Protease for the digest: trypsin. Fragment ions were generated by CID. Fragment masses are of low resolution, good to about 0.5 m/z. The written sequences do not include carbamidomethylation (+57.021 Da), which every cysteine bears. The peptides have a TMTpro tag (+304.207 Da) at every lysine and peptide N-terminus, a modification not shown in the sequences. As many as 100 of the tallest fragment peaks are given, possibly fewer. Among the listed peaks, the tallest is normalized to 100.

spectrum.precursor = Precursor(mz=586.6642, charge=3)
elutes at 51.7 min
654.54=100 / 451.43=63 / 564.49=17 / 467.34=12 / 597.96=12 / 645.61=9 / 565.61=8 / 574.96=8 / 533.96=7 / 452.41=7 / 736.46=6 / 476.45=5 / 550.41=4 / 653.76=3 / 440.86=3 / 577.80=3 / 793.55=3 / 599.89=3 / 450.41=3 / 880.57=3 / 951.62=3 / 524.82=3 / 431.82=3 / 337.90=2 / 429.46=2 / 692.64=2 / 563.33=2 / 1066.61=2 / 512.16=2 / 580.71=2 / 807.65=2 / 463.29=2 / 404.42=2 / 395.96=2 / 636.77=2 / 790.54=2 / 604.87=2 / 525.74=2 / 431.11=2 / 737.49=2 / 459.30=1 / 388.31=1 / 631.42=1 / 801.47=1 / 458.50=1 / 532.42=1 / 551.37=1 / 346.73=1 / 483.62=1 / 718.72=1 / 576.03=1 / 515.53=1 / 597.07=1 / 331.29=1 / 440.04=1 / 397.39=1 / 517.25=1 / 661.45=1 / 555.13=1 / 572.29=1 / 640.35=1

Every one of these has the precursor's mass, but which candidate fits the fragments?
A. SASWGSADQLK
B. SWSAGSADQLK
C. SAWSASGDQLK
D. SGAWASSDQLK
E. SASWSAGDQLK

SASWGSADQLK, choice A. Match counts for b and y ions: 17 for A, 14 for B, 13 for C, 8 for D and 13 for E.

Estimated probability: 99%
Assignments:
440.86 b6^2
451.43 y1
452.41 y1 M+1
467.34 b7-18^2
476.45 b7^2
524.82 b8-18^2
533.96 b8^2
550.41 b3
551.37 b3 M+1
564.49 y2
565.61 y2 M+1
597.96 b9^2
645.61 b10-18^2
654.54 b10^2
692.64 y3
736.46 b4
737.49 b4 M+1
793.55 b5
880.57 b6
951.62 b7